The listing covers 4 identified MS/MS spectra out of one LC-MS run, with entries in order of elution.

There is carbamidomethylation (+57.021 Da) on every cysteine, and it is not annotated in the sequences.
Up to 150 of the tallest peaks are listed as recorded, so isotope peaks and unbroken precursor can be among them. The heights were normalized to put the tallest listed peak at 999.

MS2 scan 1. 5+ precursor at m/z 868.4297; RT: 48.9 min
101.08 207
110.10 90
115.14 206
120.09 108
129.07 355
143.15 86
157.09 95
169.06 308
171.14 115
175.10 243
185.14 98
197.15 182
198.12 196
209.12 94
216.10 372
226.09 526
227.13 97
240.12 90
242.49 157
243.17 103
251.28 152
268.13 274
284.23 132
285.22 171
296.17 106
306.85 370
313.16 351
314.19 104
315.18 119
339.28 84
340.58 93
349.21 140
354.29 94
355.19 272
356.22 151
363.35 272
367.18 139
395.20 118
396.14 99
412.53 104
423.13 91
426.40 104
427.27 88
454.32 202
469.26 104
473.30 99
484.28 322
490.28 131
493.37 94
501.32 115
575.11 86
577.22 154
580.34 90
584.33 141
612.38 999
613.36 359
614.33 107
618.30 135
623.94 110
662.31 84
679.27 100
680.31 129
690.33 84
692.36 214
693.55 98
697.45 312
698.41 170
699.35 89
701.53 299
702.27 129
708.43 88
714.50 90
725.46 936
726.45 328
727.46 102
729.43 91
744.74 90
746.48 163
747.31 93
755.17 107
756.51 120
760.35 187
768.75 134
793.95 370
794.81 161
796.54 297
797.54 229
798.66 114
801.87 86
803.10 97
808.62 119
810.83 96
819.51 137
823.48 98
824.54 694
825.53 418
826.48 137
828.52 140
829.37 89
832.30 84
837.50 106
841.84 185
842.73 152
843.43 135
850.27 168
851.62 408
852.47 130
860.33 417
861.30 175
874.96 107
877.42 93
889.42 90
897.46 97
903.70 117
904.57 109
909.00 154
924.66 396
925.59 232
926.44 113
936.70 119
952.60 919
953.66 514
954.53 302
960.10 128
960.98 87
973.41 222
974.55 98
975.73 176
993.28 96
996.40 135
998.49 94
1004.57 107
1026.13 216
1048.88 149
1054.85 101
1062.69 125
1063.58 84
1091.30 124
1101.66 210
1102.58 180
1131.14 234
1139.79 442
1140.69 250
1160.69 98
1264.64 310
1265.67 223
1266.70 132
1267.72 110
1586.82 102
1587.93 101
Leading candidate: RQAQQIVQPQSPVAVSQSKPGCFDN[Deamidated]GKHYQINQQWER, 90%
Peak assignments: 110.10: H immonium, 120.09: F immonium, 129.07: a1, 143.15: b2^2, 157.09: y1-18, 175.10: y1, 268.13: b2-17, 285.22: b2, 306.85: b5^2, 363.35: b6^2, 484.28: b4, 490.28: y3, 612.38: b5, 613.36: b5+i, 618.30: y4, 697.45: a6, 708.43: b6-17, 725.46: b6, 726.45: b6+i, 746.48: y5, 747.31: y5+i, 793.95: y12^2, 796.54: a7, 824.54: b7, 825.53: b7+i, 843.43: y6-17, 851.62: y13^2, 860.33: y6, 861.30: y6+i, 952.60: b8, 953.66: b8+i, 1101.66: y8, 1102.58: y8+i, 1139.79: y18^2, 1160.69: b10-17, 1264.64: y9, 1265.67: y9+i, 1586.82: y12, 1587.93: y12+i

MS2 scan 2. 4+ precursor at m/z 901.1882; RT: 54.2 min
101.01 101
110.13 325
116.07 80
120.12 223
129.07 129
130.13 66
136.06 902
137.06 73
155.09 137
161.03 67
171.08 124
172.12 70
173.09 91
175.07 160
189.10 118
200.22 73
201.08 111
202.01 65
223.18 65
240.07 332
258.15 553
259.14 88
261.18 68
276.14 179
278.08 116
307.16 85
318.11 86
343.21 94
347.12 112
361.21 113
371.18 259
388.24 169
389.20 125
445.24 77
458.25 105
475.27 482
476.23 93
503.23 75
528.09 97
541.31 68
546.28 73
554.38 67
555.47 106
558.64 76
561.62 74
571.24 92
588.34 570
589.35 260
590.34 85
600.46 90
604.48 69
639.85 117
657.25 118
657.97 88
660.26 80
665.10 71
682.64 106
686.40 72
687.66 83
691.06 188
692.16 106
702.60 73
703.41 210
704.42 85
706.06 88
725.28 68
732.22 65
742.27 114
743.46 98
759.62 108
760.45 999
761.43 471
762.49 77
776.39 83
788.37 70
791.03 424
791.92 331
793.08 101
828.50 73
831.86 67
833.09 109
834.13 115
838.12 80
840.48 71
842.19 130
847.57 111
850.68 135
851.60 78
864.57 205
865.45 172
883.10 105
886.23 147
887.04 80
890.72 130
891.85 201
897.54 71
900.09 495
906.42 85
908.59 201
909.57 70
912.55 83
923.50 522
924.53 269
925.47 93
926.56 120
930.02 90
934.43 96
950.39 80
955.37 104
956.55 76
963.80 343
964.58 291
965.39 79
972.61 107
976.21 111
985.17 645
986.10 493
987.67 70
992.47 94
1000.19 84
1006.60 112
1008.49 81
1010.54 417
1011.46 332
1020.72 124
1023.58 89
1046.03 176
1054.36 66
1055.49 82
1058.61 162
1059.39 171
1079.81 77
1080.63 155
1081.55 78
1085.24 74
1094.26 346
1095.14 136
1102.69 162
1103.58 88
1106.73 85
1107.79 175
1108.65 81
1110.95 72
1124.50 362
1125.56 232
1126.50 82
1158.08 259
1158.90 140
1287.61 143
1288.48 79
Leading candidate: TSSLPGYGKN[Deamidated]GLHRPVSTDFAQYNSYGDISGGVR, 85%; or anything else, 15%
Peak assignments: 110.13: H immonium, 120.12: F immonium, 136.06: Y immonium, 161.03: a2, 171.08: b2-18, 175.07: y1, 189.10: b2, 258.15: b3-18, 276.14: b3, 361.21: a4, 371.18: b4-18 or y4-17, 388.24: y4, 458.25: y5-17 or a5, 475.27: y5, 476.23: y5+i, 588.34: y6, 589.35: y6+i, 686.40: y7-17, 703.41: y7, 704.42: y7+i, 760.45: y8, 761.43: y8+i, 906.42: y9-17, 923.50: y9, 924.53: y9+i, 985.17: b19^2, 992.47: y10-18, 1006.60: b10, 1010.54: y10, 1011.46: y10+i, 1094.26: b21^2, 1124.50: y11, 1125.56: y11+i, 1158.08: b22^2, 1287.61: y12, 1288.48: y12+i

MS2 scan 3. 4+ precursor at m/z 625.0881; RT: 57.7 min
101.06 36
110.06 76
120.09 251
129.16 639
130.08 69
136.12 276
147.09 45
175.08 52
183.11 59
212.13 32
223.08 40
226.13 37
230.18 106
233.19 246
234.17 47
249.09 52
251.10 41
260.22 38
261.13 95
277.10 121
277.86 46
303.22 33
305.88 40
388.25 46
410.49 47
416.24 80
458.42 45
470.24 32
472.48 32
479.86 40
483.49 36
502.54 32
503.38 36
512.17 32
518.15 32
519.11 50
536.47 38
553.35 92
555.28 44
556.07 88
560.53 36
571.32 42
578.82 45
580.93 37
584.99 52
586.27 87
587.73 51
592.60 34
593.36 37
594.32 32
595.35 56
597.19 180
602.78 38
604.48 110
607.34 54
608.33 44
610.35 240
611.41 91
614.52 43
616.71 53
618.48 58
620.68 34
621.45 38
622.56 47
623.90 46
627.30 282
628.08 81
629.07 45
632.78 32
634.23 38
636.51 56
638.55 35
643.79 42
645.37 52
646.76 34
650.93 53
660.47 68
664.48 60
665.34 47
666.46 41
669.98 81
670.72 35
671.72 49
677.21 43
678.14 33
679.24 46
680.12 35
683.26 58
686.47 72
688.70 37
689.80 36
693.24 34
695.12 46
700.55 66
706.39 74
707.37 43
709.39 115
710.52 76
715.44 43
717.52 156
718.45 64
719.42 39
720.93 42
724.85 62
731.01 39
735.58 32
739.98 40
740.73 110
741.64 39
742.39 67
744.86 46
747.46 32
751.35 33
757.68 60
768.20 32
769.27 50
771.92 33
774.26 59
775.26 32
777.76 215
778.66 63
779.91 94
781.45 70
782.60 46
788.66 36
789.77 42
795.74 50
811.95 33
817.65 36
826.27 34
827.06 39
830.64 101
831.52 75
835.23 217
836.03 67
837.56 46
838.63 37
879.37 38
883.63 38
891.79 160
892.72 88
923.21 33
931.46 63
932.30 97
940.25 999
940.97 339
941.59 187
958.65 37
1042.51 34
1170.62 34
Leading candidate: LFETKPLDAFRDQVQVGHLQR, 99%
Peak assignments: 110.06: H immonium, 120.09: F immonium, 175.08: y1, 233.19: a2, 261.13: b2, 277.10: y4^2, 303.22: y2, 416.24: y3, 553.35: y4, 597.19: b15^3, 610.35: y5, 611.41: y5+i, 627.30: y16^3, 669.98: y17^3, 709.39: y6, 717.52: b12^2, 777.76: y13^2, 835.23: y14^2, 837.56: y7, 891.79: y15^2, 940.25: y16^2

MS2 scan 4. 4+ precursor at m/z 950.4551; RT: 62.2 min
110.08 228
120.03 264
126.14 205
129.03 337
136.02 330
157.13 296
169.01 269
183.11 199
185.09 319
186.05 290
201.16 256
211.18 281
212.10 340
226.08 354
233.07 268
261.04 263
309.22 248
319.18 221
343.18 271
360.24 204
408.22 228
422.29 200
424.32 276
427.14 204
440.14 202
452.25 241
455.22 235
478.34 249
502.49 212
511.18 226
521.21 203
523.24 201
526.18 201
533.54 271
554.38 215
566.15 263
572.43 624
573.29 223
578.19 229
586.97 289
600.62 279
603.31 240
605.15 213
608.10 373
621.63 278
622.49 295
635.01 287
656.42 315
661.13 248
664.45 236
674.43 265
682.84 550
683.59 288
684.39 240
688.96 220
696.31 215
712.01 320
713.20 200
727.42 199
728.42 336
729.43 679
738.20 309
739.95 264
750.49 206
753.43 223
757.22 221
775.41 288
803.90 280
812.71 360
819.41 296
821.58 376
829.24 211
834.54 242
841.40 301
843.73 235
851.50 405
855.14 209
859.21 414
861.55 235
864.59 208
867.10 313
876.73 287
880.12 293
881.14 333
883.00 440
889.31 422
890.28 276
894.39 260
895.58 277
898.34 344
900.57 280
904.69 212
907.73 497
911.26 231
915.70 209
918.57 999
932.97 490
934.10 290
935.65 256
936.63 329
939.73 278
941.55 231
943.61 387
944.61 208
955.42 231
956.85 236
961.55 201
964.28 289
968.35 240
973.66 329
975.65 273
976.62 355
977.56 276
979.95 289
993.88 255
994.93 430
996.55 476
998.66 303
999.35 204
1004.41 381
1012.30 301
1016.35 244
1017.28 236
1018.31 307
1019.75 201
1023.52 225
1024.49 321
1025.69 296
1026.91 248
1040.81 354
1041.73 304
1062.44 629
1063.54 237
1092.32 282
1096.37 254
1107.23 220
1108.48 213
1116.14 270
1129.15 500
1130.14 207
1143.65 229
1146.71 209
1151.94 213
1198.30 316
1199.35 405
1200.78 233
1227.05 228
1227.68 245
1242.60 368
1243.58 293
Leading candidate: LASSYISHLGNVLLVGEACGDGQPCHSGPAFFHSGR at M+1, 90%
Peak assignments: 110.08: H immonium, 120.03: F immonium, 136.02: Y immonium, 157.13: a2 or y1-18, 185.09: b2, 319.18: y3, 572.43: b11^2, 603.31: y5, 750.49: y6, 821.58: y7 or y15^2, 859.21: b8, 918.57: y8, 1062.44: y10, 1063.54: y10+i, 1116.14: y21^2, 1143.65: b11, 1199.35: y11, 1242.60: b12, 1243.58: b12+i

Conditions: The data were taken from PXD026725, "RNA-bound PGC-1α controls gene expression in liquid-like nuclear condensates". Biological source: Mus musculus. Enzyme used for proteolysis: trypsin. Low-resolution MS/MS; allow 0.5 m/z on fragment masses.